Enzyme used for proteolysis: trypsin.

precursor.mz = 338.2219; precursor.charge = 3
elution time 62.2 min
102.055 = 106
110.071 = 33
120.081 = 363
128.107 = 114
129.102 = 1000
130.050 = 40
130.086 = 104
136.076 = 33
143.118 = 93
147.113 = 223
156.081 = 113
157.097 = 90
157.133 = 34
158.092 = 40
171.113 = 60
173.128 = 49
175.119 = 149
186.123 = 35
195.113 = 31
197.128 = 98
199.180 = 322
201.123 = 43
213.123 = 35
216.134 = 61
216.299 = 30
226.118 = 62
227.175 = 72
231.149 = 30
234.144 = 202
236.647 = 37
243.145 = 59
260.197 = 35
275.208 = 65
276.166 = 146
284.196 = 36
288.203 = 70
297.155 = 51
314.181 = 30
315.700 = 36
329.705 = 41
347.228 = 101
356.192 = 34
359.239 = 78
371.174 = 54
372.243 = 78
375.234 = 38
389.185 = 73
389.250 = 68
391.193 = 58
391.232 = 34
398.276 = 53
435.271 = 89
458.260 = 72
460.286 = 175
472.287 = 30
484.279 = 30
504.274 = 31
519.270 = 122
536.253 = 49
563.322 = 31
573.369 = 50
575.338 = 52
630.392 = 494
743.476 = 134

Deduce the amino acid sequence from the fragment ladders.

The 3+ precursor at m/z 338.2219 corresponds to a neutral mass of 1011.644 Da.

y ladder as read from the C-terminus, with water plus a proton (19.018) as the base:
y1 147.113: +128.095 = K
y2 275.208: +128.095 = K
y3 389.250: +114.042 = N
y4 460.286: +71.036 = A
y5 573.369: +113.083 = L/I
y6 630.392: +57.023 = G
y7 743.476: +113.084 = L/I
Delta mass, final y ion to intact peptide (MH+): 269.18 = a gap that may be L/I + R (this step gives no order)

Putting the steps together: <269.18>LGLANKK. This is not a full sequence. Mass does not tell L from I, so L stands for either.

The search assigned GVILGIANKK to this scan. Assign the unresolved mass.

- GVI: calculated 269.174, observed 269.18
Total: 1011.644 Da calculated, 1011.644 Da from the precursor.

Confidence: near certain
Labelled peaks:
129.102	a2
130.086	y1-NH3
147.113	y1
157.097	b2
275.208	y2
284.196	int ILG
314.181	int ANK
315.700	y6++
356.192	int GIAN
372.243	y7++
389.250	y3
460.286	y4
573.369	y5
630.392	y6
743.476	y7